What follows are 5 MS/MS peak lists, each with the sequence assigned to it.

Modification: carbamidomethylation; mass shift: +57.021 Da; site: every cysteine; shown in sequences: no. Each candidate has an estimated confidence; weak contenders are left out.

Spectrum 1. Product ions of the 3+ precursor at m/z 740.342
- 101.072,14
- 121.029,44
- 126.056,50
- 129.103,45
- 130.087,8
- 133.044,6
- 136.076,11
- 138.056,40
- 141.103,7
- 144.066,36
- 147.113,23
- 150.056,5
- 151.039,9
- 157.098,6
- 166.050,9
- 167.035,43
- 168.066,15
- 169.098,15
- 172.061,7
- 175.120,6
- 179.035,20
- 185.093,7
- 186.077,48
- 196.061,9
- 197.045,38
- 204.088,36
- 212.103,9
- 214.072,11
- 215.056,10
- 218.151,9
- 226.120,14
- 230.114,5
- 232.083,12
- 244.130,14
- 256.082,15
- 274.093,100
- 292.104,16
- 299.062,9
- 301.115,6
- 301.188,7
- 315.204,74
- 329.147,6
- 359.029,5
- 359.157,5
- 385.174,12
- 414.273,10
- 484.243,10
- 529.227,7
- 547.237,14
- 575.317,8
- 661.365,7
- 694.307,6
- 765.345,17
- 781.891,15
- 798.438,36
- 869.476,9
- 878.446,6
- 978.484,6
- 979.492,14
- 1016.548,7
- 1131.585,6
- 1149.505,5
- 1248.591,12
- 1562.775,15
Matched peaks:
m/z 147.113: y1
m/z 218.151: y2
m/z 315.204: y3
m/z 414.273: y4
m/z 798.438: y8
m/z 869.476: y9
m/z 1016.548: y10
m/z 547.237: b5
m/z 694.307: b6
m/z 765.345: b7
m/z 1149.505: b11
m/z 1248.591: b12
m/z 129.103: y1-H2O
m/z 130.087: y1-NH3
m/z 529.227: b5-H2O
m/z 138.056: oxonium HexNAc fragment
m/z 144.066: oxonium HexNAc fragment
m/z 168.066: oxonium HexNAc-2H2O
m/z 186.077: oxonium HexNAc-H2O
m/z 204.088: oxonium HexNAc
m/z 274.093: oxonium NeuAc-H2O
m/z 292.104: oxonium NeuAc
m/z 781.891: Y0++
m/z 1562.775: Y0
m/z 141.103: internal AP-CO
m/z 169.098: internal AP
m/z 244.130: internal DK
m/z 359.157: internal DKD
m/z 385.174: internal PASE
m/z 484.243: internal PASEV
Candidate: TSDKDFAPASEVPAK + O-linked sugar of composition HexNAc1Hex1NeuAc1 (+656.228 Da) (site open)
Est. probability: 0.90
Close rivals: none

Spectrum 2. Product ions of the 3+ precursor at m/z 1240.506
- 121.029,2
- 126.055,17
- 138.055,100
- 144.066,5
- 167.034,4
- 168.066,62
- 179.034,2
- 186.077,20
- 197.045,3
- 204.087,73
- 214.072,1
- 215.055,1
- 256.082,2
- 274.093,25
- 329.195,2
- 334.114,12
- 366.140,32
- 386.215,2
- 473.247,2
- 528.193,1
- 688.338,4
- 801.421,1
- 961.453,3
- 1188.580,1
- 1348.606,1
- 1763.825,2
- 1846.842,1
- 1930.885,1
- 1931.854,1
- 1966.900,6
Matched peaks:
m/z 329.195: y3
m/z 386.215: y4
m/z 473.247: y5
m/z 688.338: y8
m/z 801.421: y9
m/z 961.453: y10
m/z 1188.580: y12
m/z 1348.606: y13
m/z 138.055: oxonium HexNAc fragment
m/z 144.066: oxonium HexNAc fragment
m/z 168.066: oxonium HexNAc-2H2O
m/z 186.077: oxonium HexNAc-H2O
m/z 204.087: oxonium HexNAc
m/z 274.093: oxonium NeuAc-H2O
m/z 366.140: oxonium HexHexNAc
m/z 528.193: oxonium Hex2HexNAc
m/z 1763.825: Y0
m/z 1966.900: Y1
Candidate: NSTLCNLCIGSASGPGR, glycosylated (about 1955 Da of glycan, composition uncertain), taking the precursor as the M+1 isotope peak
Est. probability: 0.90
Close rivals: none

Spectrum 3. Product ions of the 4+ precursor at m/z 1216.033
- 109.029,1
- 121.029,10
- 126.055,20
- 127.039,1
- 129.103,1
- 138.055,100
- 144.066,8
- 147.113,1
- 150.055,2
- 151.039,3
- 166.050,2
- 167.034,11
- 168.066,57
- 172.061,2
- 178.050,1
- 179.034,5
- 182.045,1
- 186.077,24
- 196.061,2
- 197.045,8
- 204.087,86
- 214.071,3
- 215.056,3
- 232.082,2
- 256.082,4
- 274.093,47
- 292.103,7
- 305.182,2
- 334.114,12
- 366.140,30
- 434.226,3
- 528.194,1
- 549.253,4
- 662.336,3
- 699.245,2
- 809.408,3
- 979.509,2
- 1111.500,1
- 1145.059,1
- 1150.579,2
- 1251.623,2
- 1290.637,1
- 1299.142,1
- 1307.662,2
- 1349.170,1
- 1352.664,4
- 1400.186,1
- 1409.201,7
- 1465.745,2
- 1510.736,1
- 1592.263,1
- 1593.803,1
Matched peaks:
m/z 147.113: y1
m/z 305.182: y3
m/z 434.226: y4
m/z 549.253: y5
m/z 662.336: y6
m/z 809.408: y7
m/z 979.509: y9
m/z 1150.579: y11
m/z 1251.623: y12
m/z 1352.664: y13
m/z 1465.745: y14
m/z 1593.803: y15
m/z 129.103: y1-H2O
m/z 138.055: oxonium HexNAc fragment
m/z 144.066: oxonium HexNAc fragment
m/z 168.066: oxonium HexNAc-2H2O
m/z 186.077: oxonium HexNAc-H2O
m/z 204.087: oxonium HexNAc
m/z 274.093: oxonium NeuAc-H2O
m/z 292.103: oxonium NeuAc
m/z 366.140: oxonium HexHexNAc
m/z 528.194: oxonium Hex2HexNAc
m/z 1307.662: Y0++
m/z 1409.201: Y1++
m/z 1510.736: Y2++
Candidate: VLN(HexNAc5Hex4NeuAc2)HSDNQLQLTTGNGLFIDESAK with an M+1 precursor
Est. probability: 0.90
Close rivals: none
Order not shown by the fragments: V1-L9, G14-N15, G16-L17, S22-A23

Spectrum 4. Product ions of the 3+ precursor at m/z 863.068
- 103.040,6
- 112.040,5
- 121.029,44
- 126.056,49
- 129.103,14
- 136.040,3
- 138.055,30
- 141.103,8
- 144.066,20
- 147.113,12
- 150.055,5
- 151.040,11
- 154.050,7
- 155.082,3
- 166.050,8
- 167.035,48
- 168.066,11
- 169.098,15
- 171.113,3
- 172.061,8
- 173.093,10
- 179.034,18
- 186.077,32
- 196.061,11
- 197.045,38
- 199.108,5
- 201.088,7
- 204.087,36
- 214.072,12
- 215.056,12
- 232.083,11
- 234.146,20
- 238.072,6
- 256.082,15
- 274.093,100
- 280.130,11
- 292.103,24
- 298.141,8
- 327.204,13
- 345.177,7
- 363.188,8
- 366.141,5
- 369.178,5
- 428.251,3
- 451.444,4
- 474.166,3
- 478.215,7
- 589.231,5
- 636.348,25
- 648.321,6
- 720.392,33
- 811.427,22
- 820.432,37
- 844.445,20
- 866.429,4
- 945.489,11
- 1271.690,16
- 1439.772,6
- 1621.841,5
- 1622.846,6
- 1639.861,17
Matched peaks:
m/z 147.113: y1
m/z 234.146: y2
m/z 363.188: y3
m/z 478.215: y4
m/z 648.321: y6
m/z 844.445: y8
m/z 945.489: y9
m/z 1271.690: y12
m/z 636.348: y12++
m/z 1439.772: y14
m/z 720.392: y14++
m/z 201.088: b2
m/z 298.141: b3
m/z 369.178: b4
m/z 129.103: y1-H2O
m/z 345.177: y3-H2O
m/z 280.130: b3-H2O
m/z 173.093: a2
m/z 138.055: oxonium HexNAc fragment
m/z 144.066: oxonium HexNAc fragment
m/z 168.066: oxonium HexNAc-2H2O
m/z 186.077: oxonium HexNAc-H2O
m/z 204.087: oxonium HexNAc
m/z 274.093: oxonium NeuAc-H2O
m/z 292.103: oxonium NeuAc
m/z 366.141: oxonium HexHexNAc
m/z 820.432: Y0++
m/z 1639.861: Y0
m/z 141.103: internal AP-CO
m/z 169.098: internal AP
m/z 171.113: internal VA
m/z 199.108: internal PT
m/z 327.204: internal PTK
m/z 428.251: internal PTKT
Candidate: EAPAPTKTPVAVDESK, carrying O-linked sugar of composition HexNAc1Hex1NeuAc2 (+947.323 Da) at an undetermined site
Est. probability: 0.90
Close rivals: none

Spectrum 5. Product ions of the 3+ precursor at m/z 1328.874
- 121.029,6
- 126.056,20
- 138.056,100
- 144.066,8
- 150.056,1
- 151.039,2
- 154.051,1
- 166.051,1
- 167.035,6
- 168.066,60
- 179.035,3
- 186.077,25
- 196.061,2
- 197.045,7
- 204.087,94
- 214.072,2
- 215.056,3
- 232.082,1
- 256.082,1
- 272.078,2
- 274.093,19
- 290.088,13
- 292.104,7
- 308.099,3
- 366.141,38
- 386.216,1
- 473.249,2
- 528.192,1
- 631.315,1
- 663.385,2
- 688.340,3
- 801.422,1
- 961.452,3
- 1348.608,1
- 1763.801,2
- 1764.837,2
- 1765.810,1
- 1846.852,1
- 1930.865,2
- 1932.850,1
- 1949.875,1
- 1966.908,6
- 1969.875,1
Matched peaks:
m/z 386.216: y4
m/z 473.249: y5
m/z 631.315: y7
m/z 688.340: y8
m/z 801.422: y9
m/z 961.452: y10
m/z 1348.608: y13
m/z 138.056: oxonium HexNAc fragment
m/z 144.066: oxonium HexNAc fragment
m/z 168.066: oxonium HexNAc-2H2O
m/z 186.077: oxonium HexNAc-H2O
m/z 204.087: oxonium HexNAc
m/z 274.093: oxonium NeuAc-H2O
m/z 290.088: oxonium NeuGc-H2O
m/z 292.104: oxonium NeuAc
m/z 308.099: oxonium NeuGc
m/z 366.141: oxonium HexHexNAc
m/z 528.192: oxonium Hex2HexNAc
m/z 1763.801: Y0
m/z 1966.908: Y1
Candidate: NSTLCNLCIGSASGPGR with an N-glycan of composition HexNAc4Hex5NeuAc1NeuGc1 (+2220.767 Da); the site is not settled
Est. probability: 0.90
Close rivals: none

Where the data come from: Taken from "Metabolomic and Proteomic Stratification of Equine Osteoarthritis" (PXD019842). Source species: Equus caballus. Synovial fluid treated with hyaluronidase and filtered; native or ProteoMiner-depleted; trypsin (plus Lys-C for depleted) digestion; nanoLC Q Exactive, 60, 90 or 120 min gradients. The peptides result from digestion with trypsin. The spectra were recorded on Q Exactive.